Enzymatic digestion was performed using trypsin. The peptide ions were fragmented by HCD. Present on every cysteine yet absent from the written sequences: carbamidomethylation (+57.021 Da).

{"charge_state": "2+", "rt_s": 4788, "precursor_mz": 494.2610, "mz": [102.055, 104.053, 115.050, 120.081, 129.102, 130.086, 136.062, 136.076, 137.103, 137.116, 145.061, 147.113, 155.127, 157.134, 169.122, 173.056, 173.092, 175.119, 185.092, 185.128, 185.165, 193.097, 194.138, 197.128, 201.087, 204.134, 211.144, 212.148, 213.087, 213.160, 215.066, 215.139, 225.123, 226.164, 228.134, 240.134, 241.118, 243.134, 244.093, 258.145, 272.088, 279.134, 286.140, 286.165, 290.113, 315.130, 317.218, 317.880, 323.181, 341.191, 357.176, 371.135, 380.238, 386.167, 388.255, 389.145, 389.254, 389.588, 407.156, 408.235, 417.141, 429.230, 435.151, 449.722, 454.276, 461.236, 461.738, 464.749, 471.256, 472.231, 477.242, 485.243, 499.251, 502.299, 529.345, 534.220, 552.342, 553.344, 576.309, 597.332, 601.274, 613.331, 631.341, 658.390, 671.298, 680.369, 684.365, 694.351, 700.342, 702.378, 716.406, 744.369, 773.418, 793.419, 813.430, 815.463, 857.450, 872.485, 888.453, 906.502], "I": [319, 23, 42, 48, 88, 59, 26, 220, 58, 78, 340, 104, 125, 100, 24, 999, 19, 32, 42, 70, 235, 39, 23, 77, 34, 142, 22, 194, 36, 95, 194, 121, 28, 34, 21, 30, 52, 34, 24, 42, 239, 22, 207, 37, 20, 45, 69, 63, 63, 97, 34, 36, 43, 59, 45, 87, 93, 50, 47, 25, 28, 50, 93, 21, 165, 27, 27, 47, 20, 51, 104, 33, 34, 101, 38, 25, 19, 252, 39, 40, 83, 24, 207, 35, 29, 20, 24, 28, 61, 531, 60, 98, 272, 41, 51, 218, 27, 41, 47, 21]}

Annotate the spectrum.
  147.113 y1
  204.134 y2
  317.218 y3
  388.255 y4
  502.299 y5
  631.341 y6
  702.378 y7
  815.463 y8
  408.235 y8^2
  173.056 b1
  286.140 b2
  357.176 b3
  671.298 b6
  129.102 y1-H2O
  130.086 y1-NH3
  613.331 y6-H2O
  684.365 y7-H2O
  145.061 a1
  258.145 a2
  315.130 internal AEN
  386.167 internal AENA
  102.055 immonium E

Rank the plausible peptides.
[Carbamyl]-EIAENALGK
Match probability: 99%

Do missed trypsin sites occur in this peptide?
It has none.